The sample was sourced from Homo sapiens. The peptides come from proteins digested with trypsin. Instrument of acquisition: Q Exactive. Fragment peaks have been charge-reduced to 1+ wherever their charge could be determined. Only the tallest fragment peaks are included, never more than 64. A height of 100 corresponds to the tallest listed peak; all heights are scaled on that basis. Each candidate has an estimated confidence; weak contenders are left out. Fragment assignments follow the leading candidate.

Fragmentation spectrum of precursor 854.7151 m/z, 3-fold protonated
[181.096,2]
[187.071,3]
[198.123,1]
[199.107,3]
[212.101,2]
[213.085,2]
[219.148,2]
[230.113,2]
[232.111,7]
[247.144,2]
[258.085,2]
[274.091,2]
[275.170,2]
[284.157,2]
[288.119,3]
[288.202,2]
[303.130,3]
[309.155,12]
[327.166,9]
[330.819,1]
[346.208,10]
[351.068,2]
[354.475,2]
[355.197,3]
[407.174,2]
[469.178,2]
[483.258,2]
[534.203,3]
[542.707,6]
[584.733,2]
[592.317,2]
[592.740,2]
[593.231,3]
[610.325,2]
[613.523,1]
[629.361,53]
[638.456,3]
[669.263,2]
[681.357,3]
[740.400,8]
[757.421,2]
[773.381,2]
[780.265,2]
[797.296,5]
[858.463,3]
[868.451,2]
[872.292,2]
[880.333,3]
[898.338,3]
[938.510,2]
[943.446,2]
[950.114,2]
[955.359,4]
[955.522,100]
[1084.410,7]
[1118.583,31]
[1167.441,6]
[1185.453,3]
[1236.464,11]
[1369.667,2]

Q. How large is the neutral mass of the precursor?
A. 2561.123 Da; that is (m/z − 1.00728) times 3.

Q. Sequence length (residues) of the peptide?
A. Length: 22 residues.

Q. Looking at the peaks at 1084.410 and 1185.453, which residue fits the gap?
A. Observed 101.043, residue mass 101.048, matched to threonine (T).

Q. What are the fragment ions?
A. 275.17: y2 +QK, 346.21: y3 +A, 629.36: y6 +PSV, 757.42: y7 +Q, 858.46: y8 +T, 955.52: y9 +P, 1118.58: y10 +Y, 247.14: b2 +VF, 407.17: b3 +C(cam), 797.30: b6 +NM(ox)E, 898.34: b7 +T, 955.36: b8 +G, 1084.41: b9 +E, 1185.45: b10 +T, 740.40: y7-NH3, 780.27: b6-NH3, 880.33: b7-H2O, 1167.44: b10-H2O, 219.15: a2, 181.10: internal PT-H2O, 187.07: internal GE, 199.11: internal PT, 212.10: internal TQ-H2O, 230.11: internal TQ, 288.12: internal ETG, 309.16: internal PTQ-H2O, 327.17: internal PTQ, 355.20: internal PSVA, 483.26: internal PSVAQ

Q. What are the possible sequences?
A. VFC(cam)NM(ox)ETGETC(cam)VYPTQPSVAQK, confident, 99%